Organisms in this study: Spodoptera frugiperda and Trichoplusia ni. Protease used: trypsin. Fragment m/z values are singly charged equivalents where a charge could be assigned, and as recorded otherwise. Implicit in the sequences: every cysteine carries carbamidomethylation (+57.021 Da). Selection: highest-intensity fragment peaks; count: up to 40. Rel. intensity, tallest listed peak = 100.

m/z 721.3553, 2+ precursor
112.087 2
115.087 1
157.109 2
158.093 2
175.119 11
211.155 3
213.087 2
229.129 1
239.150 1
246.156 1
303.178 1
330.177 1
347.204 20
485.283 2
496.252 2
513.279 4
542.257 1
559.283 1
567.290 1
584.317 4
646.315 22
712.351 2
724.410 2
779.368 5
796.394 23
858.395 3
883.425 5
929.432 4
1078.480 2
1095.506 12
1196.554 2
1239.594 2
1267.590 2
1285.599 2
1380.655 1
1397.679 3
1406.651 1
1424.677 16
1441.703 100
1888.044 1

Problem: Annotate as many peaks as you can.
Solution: 112.09 is imm. R-NH3; 157.11 is y_1-H2O; 158.09 is y_1-NH3; 175.12 is y_1; 213.09 is int. PD; 229.13 is y_2-NH3; 239.15 is b_2-NH3; 246.16 is y_2; 330.18 is y_3-NH3; 347.20 is y_3; 485.28 is a_4; 496.25 is b_4-NH3; 513.28 is b_4; 542.26 is y_5-NH3; 559.28 is y_5; 567.29 is b_5-NH3; 584.32 is b_5; 646.32 is y_6; 712.35 is p-H2O^2+; 779.37 is b_7-NH3; 796.39 is b_7; 858.40 is y_8; 883.43 is b_8; 929.43 is y_9; 1078.48 is b_10-NH3; 1095.51 is b_10; 1196.55 is b_11; 1239.59 is a_12; 1267.59 is b_12; 1285.60 is y_12; 1441.70 is p

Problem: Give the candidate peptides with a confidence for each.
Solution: RVQEAPDSPDTAR (99%)

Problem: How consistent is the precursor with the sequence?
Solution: The calculated m/z is 721.3551, so the error is +0.2 ppm.

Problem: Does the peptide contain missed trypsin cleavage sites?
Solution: Missed sites: 1, after R1.

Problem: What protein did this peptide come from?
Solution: Endoplasmin (LOC118262141, A0A9R0EES5, Spodoptera frugiperda), residues 697 to 709 (not unique: other genes encoding it, 2).